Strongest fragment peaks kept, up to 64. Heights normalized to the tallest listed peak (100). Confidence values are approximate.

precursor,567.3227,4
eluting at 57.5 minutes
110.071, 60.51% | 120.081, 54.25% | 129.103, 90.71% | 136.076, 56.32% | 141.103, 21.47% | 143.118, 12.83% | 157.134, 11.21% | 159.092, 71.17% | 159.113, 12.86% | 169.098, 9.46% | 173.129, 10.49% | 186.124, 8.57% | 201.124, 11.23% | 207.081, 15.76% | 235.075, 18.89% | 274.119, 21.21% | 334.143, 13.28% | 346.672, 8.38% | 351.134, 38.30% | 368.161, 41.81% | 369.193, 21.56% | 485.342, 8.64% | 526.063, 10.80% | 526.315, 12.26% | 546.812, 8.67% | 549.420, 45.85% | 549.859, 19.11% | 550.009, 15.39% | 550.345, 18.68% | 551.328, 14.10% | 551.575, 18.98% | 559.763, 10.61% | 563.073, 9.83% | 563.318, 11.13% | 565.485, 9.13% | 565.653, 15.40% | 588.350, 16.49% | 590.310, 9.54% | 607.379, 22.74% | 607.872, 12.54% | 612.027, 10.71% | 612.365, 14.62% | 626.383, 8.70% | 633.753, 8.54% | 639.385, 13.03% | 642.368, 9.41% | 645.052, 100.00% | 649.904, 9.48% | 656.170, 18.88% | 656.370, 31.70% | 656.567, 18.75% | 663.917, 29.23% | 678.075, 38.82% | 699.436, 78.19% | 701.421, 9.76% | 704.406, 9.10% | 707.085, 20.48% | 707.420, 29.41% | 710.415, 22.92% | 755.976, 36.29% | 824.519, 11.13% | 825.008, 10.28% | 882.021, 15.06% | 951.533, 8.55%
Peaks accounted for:
485.342	y8++
549.859	y9++ +E
607.379	y10++ +D
663.917	y11++ +L
699.436	y12++ +A
755.976	y13++ +L
550.009	y14+++ +H
882.021	y15++ +D
588.350	y15+++
645.052	y17+++ +GI
678.075	y18+++ +V
707.085	y19+++ +S
235.075	b2+ +M(ox)S
334.143	b3+ +V
207.081	a2+
551.328	precursor-CH4SO++++
563.073	precursor-NH3++++
110.071	imm(H)
550.345	y14+++ iso1
551.575	precursor-CH4SO++++ iso1
707.420	y19+++ iso1
Peptide matches: {"M(ox)SVGIDHLALDEIKKRGIRV": 0.99}
Modified residues: oxidation on M1 | Monoisotopic mass: 2265.2627 Da | Precursor error: -0.5 ppm | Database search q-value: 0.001 | Protein match: Glyoxylate reductase/hydroxypyruvate reductase (GRHPR, Q9UBQ7) | Location: 81-100 | Measured neutral mass: 2265.262 Da

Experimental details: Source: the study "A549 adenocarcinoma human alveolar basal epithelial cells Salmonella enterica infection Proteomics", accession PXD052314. Species in the dataset: Escherichia coli and Homo sapiens. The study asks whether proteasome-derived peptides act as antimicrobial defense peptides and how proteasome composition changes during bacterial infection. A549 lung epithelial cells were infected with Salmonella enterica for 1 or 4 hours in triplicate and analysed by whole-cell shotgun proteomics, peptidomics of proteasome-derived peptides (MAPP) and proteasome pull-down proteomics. The sample: strain: A549; material: cells. Protease treatment was omitted before the peptides were measured. Precursors were fragmented using HCD; instrument: Orbitrap Exploris 480.